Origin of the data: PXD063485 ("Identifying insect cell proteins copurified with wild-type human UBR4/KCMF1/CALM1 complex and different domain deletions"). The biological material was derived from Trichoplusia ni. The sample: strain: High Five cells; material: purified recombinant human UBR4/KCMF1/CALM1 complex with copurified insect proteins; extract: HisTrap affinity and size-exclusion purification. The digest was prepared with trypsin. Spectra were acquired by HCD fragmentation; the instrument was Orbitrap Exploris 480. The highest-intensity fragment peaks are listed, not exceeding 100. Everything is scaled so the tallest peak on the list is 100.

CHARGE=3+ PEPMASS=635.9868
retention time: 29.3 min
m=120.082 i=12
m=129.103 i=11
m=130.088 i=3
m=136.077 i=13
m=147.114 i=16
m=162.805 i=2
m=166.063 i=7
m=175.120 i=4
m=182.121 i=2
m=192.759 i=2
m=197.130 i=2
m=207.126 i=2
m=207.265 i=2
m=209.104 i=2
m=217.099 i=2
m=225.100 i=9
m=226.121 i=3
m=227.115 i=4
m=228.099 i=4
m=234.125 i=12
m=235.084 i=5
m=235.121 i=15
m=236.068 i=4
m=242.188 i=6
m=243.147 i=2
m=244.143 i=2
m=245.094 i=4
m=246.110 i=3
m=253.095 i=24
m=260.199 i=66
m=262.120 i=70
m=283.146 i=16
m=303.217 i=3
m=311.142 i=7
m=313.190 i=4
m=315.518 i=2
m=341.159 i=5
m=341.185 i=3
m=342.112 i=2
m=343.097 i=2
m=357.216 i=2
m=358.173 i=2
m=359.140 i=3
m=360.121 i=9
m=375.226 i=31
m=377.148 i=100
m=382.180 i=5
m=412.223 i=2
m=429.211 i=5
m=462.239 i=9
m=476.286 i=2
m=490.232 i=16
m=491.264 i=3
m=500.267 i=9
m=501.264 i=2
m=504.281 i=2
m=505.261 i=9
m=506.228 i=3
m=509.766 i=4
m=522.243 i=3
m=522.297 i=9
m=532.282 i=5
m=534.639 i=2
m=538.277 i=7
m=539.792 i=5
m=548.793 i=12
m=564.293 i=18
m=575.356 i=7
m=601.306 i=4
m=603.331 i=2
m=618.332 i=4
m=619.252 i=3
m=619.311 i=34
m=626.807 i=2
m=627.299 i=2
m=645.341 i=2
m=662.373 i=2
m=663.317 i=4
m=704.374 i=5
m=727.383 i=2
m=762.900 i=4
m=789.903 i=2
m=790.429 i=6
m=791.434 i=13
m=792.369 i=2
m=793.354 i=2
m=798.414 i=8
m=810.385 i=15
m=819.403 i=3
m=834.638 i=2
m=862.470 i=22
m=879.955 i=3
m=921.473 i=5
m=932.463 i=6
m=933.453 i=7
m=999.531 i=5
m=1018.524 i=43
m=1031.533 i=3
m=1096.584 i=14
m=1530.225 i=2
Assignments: 175.12 y1 +R; 476.29 y4 +ITS; 575.36 y5 +V; 791.43 y7 +TD; 862.47 y8 +A; 999.53 y9 +H; 500.27 y9 2+; 1096.58 y10 +P; 548.79 y10 2+; 727.38 y13 2+ +NKD; 762.90 y14 2+ +A; 798.41 y15 2+ +A; 879.96 y16 2+ +Y; 311.14 b2 +FY; 382.18 b3 +A; 810.39 b7; 244.14 y2-H2O; 491.26 y9-H2O 2+; 539.79 y10-H2O 2+; 789.90 y15-NH3 2+; 792.37 b7-H2O; 793.35 b7-NH3; 283.15 a2; 341.19 int. KDP; 358.17 int. NKD; 429.21 int. ANKD; 120.08 imm F; 136.08 imm Y
Proposed sequence: FYAANKDPHATDVITSR (prob. 0.99)
Modifications: none
Precursor error: +0.3 ppm
Matched intensity: 23%
Bond coverage: 11 of 16
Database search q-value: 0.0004
Source protein: La-related protein 1-like (LOC113508673, A0A7E5X2W4)
Species: Trichoplusia ni
Observed mass: 1904.939 Da